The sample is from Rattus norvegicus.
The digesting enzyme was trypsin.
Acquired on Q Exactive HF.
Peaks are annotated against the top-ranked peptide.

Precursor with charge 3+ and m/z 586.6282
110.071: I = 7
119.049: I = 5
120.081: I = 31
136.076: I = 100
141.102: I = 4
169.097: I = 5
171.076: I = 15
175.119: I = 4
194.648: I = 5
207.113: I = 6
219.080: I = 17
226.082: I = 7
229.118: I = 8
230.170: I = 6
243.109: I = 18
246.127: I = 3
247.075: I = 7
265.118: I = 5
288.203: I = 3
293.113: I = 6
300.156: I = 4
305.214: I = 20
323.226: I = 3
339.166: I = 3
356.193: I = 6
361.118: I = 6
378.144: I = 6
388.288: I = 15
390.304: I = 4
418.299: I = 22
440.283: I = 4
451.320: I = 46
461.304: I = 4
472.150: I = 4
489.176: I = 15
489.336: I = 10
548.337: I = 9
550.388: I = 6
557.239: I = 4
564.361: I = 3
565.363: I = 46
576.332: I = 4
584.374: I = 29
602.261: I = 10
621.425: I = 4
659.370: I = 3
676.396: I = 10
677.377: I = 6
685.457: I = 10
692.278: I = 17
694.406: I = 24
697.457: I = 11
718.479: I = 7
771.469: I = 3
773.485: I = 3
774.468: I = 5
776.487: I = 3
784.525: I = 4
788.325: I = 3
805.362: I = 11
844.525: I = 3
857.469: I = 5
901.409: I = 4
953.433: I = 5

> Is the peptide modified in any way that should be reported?
Yes, a TMTpro tag on K12.

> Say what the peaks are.
* 451.320 = y1 +K(tmtpro)
* 565.363 = y2 +N
* 694.406 = y3 +E
* 857.469 = y4 +Y
* 247.075 = b2 +DM
* 361.118 = b3 +N
* 489.176 = b4 +Q
* 602.261 = b5 +I
* 901.409 = b8 +LDA
* 548.337 = y2-17
* 676.396 = y3-18
* 677.377 = y3-17
* 472.150 = b4-17
* 219.080 = a2
* 229.118 = internal LD
* 243.109 = internal NQ
* 265.118 = internal YE-28
* 293.113 = internal YE
* 300.156 = internal LDA
* 356.193 = internal NQI
* 136.076 = immonium Y
* 305.214 = whole tag

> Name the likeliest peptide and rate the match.
DMNQILDAYENK(tmtpro)
Chance of being right: 99%

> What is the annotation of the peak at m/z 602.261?
m/z 602.261, ion b5, the first 5 residues (DMNQI), charge 1+.

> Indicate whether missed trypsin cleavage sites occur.
Missed sites: 0.

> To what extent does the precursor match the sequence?
We calculate m/z 586.6282, so the error is +0.1 ppm.